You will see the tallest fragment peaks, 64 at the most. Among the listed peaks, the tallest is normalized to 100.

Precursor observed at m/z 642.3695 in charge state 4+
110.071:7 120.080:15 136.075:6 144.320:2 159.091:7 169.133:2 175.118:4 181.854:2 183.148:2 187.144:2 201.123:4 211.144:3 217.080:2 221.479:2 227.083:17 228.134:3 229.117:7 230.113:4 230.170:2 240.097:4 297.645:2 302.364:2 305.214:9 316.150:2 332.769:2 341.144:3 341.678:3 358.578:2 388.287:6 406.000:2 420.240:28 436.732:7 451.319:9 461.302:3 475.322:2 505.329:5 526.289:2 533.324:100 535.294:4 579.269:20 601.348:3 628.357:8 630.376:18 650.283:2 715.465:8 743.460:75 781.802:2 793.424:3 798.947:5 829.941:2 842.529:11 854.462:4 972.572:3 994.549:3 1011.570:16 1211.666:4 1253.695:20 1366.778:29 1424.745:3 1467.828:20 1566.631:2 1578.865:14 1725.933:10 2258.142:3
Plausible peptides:
1. (tmtpro)-DIPIVEQTIIEK(tmtpro)PFC(cam)R, 0.99
Modified residues: a TMTpro tag on the N-terminus, a TMTpro tag on K12 and carbamidomethylation on C15
Chemical formula: C104[13C]14H194N24[15N]4O32S
Monoisotopic mass: 2565.4486 Da
Measured neutral mass: 2565.449 Da
Annotation:
immonium F: 120.080
y1: 175.118
int(IP-CO): 183.148
int(VE-CO): 201.123
int(IP): 211.144
int(VE): 229.117
int(QT): 230.113
tag ion: 305.214
b1: 420.240
a2: 505.329
b2: 533.324
y4: 579.269
b3: 630.376
a4: 715.465
b4: 743.460
b5: 842.529
y11-NH3++: 854.462
y5-NH3: 994.549
y5: 1011.570
y7: 1253.695
y8: 1366.778
y9: 1467.828
y10-NH3: 1578.865

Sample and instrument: Digestion enzyme: trypsin. The measurements were made on Orbitrap Exploris 480. Fragment peaks have been charge-reduced to 1+ wherever their charge could be determined.